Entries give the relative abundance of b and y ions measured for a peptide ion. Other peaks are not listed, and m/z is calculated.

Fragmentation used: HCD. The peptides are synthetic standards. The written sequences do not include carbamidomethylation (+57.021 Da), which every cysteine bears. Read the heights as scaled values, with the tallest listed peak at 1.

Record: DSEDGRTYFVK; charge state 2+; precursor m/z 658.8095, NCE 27
147.113/0.757 = y1
203.066/0.098 = b2
246.181/0.385 = y2
332.109/0.036 = b3
393.250/0.122 = y3
435.745/0.412 = y7(2+)
447.136/0.051 = b4
462.688/0.069 = b8(2+)
493.259/0.147 = y8(2+)
536.223/0.177 = b9(2+)
556.313/0.033 = y4
557.780/0.127 = y9(2+)
585.757/0.035 = b10(2+)
601.296/1.000 = y10(2+)
657.361/0.041 = y5
660.258/0.054 = b6
761.306/0.053 = b7
870.483/0.128 = y7
924.369/0.317 = b8
985.510/0.104 = y8
1071.438/0.783 = b9
1114.553/0.050 = y9
1170.506/0.742 = b10

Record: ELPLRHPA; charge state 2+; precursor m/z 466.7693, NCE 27
187.108/0.326 = y2
243.134/0.096 = b2
324.167/0.019 = y3
340.187/0.006 = b3
345.706/1.000 = y6(2+)
373.719/0.012 = b6(2+)
402.248/0.089 = y7(2+)
422.245/0.029 = b7(2+)
480.268/0.037 = y4
593.352/0.043 = y5
609.372/0.035 = b5
690.405/0.635 = y6
746.431/0.158 = b6
803.489/0.003 = y7

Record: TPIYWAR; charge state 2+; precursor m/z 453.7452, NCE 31
175.119/0.090 = y1
199.108/0.140 = b2
246.156/0.047 = y2
298.153/0.005 = y4(2+)
312.192/0.058 = b3
354.695/0.005 = y5(2+)
403.221/0.373 = y6(2+)
432.235/0.255 = y3
475.255/0.013 = b4
595.299/1.000 = y4
661.334/0.001 = b5
708.383/0.537 = y5
732.372/0.002 = b6
805.436/0.123 = y6

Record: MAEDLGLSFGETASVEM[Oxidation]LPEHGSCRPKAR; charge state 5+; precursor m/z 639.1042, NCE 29
175.119/0.155 = y1
203.085/0.147 = b2
332.127/0.057 = b3
432.219/0.049 = y11(3+)
447.154/0.108 = b4
466.248/0.098 = y8(2+)
518.926/0.047 = y13(3+)
534.778/0.173 = y9(2+)
560.238/0.111 = b5
561.940/0.196 = y14(3+)
594.963/0.186 = y15(3+)
599.299/0.123 = y10(2+)
617.260/0.189 = b6
623.973/0.727 = y16(3+)
647.652/0.393 = y17(3+)
647.825/1.000 = y11(2+)
681.335/0.349 = y18(3+)
704.367/0.299 = y12(2+)
724.349/0.113 = y19(3+)
730.344/0.153 = b7
743.356/0.323 = y20(3+)
777.885/0.277 = y13(2+)
792.379/0.102 = y21(3+)
817.376/0.166 = b8
842.406/0.454 = y14(2+)
891.941/0.164 = y15(2+)
935.457/0.218 = y16(2+)
1021.499/0.079 = y18(2+)

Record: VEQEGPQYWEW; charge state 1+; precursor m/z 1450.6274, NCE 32
229.118/0.521 = b2
334.140/0.386 = y2
357.177/0.727 = b3
486.219/0.749 = b4
543.241/0.743 = b5
768.352/0.990 = b7
908.394/0.993 = y6
931.416/1.000 = b8
965.415/0.254 = y7
1117.495/0.518 = b9
1246.537/0.414 = b10

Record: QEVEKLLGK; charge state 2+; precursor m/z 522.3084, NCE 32
147.113/0.291 = y1
204.134/1.000 = y2
258.108/0.287 = b2
279.702/0.010 = y5(2+)
317.218/0.477 = y3
344.224/0.052 = y6(2+)
357.177/0.061 = b3
393.758/0.270 = y7(2+)
430.302/0.366 = y4
449.256/0.151 = b8(2+)
458.279/0.046 = y8(2+)
486.219/0.029 = b4
558.397/0.412 = y5
614.314/0.015 = b5
687.440/0.559 = y6
727.398/0.044 = b6
786.508/0.648 = y7
840.483/0.039 = b7
897.504/0.084 = b8
915.551/0.128 = y8

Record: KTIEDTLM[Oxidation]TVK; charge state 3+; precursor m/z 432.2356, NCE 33
147.113/0.751 = y1
230.150/0.105 = b2
246.181/0.327 = y2
304.178/0.041 = y5(2+)
343.234/0.184 = b3
347.229/0.317 = y3
472.277/0.170 = b4
494.264/1.000 = y4
587.304/0.313 = b5
607.348/0.464 = y5
688.351/0.252 = b6
708.396/0.119 = y6
801.435/0.073 = b7
823.423/0.058 = y7

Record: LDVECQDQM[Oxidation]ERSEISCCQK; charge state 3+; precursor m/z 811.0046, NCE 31
147.113/0.074 = y1
229.118/1.000 = b2
275.171/0.083 = y2
328.187/0.242 = b3
435.202/0.176 = y3
457.229/0.120 = b4
584.266/0.068 = y9(2+)
595.233/0.156 = y4
617.260/0.035 = b5
648.787/0.089 = y10(2+)
682.265/0.404 = y5
722.305/0.132 = y11(2+)
745.319/0.029 = b6
754.311/0.132 = b12(2+)
786.334/0.239 = y12(2+)
795.349/0.145 = y6
843.848/0.292 = y13(2+)
907.877/0.198 = y14(2+)
924.391/0.048 = y7
987.892/0.561 = y15(2+)
988.404/0.760 = b8
1011.423/0.185 = y8
1052.414/0.388 = y16(2+)
1101.948/0.126 = y17(2+)
1159.461/0.114 = y18(2+)
1167.525/0.039 = y9
1296.567/0.024 = y10

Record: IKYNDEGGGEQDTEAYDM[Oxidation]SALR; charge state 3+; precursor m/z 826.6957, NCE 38
175.119/0.776 = y1
242.186/0.315 = b2
288.203/0.335 = y2
359.240/0.395 = y3
405.250/0.232 = b3
446.272/0.477 = y4
593.308/0.485 = y5
634.320/0.388 = b5
708.334/1.000 = y6
763.362/0.188 = b6
871.398/0.574 = y7
934.427/0.235 = b9
942.435/0.677 = y8
1063.469/0.331 = b10
1071.478/0.202 = y9
1287.552/0.218 = y11